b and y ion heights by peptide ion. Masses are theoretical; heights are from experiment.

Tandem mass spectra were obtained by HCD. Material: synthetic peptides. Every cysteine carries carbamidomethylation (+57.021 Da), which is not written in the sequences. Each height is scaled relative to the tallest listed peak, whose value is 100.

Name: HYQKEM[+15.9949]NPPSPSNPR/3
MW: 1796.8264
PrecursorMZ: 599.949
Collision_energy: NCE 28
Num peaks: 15
301.130 15 b2
377.696 8 y7²⁺
417.184 15 b6²⁺
426.222 100 y8²⁺
474.206 15 b7²⁺
522.732 27 b8²⁺
570.299 27 y5
614.774 8 b10²⁺
657.331 12 y6
685.330 4 y12²⁺
749.359 15 y13²⁺
754.384 69 y7
830.891 23 y14²⁺
851.437 42 y8
947.404 23 b7

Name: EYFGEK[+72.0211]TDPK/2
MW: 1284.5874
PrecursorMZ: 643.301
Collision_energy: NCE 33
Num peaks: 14
147.113 9 y1
244.166 100 y2
293.113 15 b2
359.193 5 y3
440.182 1 b3
460.240 10 y4
497.203 1 b4
497.248 4 y8²⁺
578.780 1 y9²⁺
660.356 15 y5
789.399 8 y6
846.420 50 y7
993.489 31 y8
1156.552 1 y9

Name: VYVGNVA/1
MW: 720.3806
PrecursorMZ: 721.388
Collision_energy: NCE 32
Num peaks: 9
189.123 11 y2
263.139 100 b2
303.166 3 y3
360.188 3 y4
362.207 10 b3
419.229 8 b4
459.256 8 y5
533.272 34 b5
632.340 17 b6

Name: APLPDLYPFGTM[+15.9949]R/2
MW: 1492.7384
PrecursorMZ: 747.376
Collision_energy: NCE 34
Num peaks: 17
169.097 100 b2
175.119 40 y1
282.181 20 b3
362.676 4 y6²⁺
379.234 3 b4
444.208 3 y7²⁺
480.223 4 y4
606.790 8 y10²⁺
607.345 4 b6
627.292 5 y5
724.345 96 y6
770.408 3 b7
887.408 28 y7
1000.492 18 y8
1115.519 14 y9
1212.572 68 y10
1325.656 10 y11

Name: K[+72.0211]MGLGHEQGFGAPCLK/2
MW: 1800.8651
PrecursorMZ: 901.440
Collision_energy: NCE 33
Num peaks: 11
147.113 44 y1
260.197 23 y2
389.185 74 b3
645.339 22 y6
696.350 30 b6
792.407 58 y7
801.382 41 y15²⁺
825.392 55 b7
953.451 36 b8
1214.562 26 b11
1285.599 100 b12

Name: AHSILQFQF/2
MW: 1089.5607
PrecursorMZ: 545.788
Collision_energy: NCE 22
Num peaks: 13
166.086 64 y1
209.103 2 b2
294.145 22 y2
296.135 2 b3
325.685 12 b6²⁺
399.219 42 b7²⁺
409.219 8 b4
441.213 16 y3
522.303 27 b5
569.272 3 y4
650.362 100 b6
682.356 2 y5
797.430 47 b7

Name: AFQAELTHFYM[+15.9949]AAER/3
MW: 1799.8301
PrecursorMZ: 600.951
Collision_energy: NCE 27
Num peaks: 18
175.119 3 y1
219.113 19 b2
347.171 9 b3
375.199 2 y3
418.208 2 b4
446.236 4 y4
520.735 12 y8²⁺
571.258 15 y9²⁺
593.271 4 y5
627.800 15 y10²⁺
692.322 26 y11²⁺
727.840 100 y12²⁺
756.334 7 y6
791.870 66 y13²⁺
865.404 3 y14²⁺
903.403 9 y7
1040.462 6 y8
1141.510 3 y9

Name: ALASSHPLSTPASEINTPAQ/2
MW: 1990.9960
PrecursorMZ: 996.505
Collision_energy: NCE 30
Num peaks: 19
147.076 30 y1
218.114 15 y2
256.166 2 b3
315.166 100 y3
416.214 13 y4
530.257 3 y5
567.289 9 b6
664.341 2 b7
675.338 2 b14²⁺
777.425 6 b8
839.426 4 b17²⁺
864.457 3 b9
965.505 16 b10
1133.595 6 b12
1220.627 2 b13
1349.670 15 b14
1462.754 10 b15
1576.797 8 b16
1677.844 6 b17

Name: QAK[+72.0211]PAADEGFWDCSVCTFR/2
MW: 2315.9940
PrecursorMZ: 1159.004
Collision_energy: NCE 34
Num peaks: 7
175.119 25 y1
200.103 13 b2
322.187 8 y2
400.219 100 b3
423.235 11 y3
1044.424 28 y8
1678.662 22 y13

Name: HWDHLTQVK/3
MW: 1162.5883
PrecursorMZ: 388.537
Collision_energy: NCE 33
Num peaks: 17
147.113 63 y1
246.181 53 y2
288.619 66 b4²⁺
324.146 48 b2
345.161 22 b5²⁺
363.219 11 y6²⁺
374.240 10 y3
395.685 30 b6²⁺
420.732 3 y7²⁺
439.172 76 b3
459.714 15 b7²⁺
475.287 61 y4
576.231 100 b4
588.372 24 y5
689.315 17 b5
790.363 10 b6
840.457 3 y7

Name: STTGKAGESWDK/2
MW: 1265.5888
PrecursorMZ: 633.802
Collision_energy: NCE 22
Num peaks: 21
147.113 40 y1
189.087 27 b2
262.140 35 y2
448.219 6 y3
460.727 6 y8²⁺
475.251 17 b5
489.238 9 y9²⁺
535.251 36 y4
539.762 100 y10²⁺
546.288 36 b6
590.286 20 y11²⁺
603.310 8 b7
721.315 42 y6
732.352 36 b8
792.352 81 y7
819.384 7 b9
920.447 22 y8
977.469 42 y9
1005.464 9 b10
1078.516 30 y10
1120.491 38 b11

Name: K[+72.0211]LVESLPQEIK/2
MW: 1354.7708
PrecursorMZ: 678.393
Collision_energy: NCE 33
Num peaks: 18
147.113 10 y1
260.197 7 y2
314.207 51 b2
389.239 8 y3
413.276 36 b3
484.277 1 b8²⁺
517.298 3 y4
542.318 5 b4
614.351 97 y5
629.350 2 b5
727.435 14 y6
742.435 2 b6
814.467 36 y7
839.487 1 b7
943.509 57 y8
1042.578 100 y9
1096.589 1 b9
1155.662 20 y10